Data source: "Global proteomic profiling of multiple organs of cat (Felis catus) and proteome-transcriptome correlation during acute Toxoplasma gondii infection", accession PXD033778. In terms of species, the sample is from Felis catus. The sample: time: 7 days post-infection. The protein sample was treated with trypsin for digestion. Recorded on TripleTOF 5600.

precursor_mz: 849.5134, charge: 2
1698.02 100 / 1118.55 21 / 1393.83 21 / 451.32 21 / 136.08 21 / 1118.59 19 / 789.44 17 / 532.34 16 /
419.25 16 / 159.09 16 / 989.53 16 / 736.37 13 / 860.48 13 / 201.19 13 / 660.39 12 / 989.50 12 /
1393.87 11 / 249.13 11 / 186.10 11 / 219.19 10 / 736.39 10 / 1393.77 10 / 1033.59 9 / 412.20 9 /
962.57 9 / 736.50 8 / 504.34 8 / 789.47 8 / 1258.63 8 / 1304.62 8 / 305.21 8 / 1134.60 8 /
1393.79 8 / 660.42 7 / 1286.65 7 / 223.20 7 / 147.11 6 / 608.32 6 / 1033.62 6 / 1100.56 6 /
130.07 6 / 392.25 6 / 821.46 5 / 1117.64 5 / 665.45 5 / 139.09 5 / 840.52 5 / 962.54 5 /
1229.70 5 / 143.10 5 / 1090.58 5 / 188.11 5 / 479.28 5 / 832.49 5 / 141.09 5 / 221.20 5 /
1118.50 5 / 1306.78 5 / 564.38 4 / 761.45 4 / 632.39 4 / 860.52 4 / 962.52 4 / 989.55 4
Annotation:
305.21	whole tag
392.25	b1
451.32	y1
479.28	b2
608.32	b3
665.45	y3
736.37	b4
736.50	y4
840.52	p-H2O 2+
962.54	b6
1033.59	b7
1229.70	b9-H2O
1306.78	y9
1698.02	p
Best hit: (+304.21)-SSEQILATLK(+304.21) (prob. 90%)
Molecular formula: C61[13C]14H132N18[15N]2O23; Calculated monoisotopic mass: 1697.0185 Da; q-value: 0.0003; Protein match: Pre-mRNA-processing factor 19 (PRPF19, A0ABI8AMM7); Protein positions: 252-261; Organism: Felis catus; Precursor neutral mass: 1697.012 Da; Residues the ladder does not order: T8-L9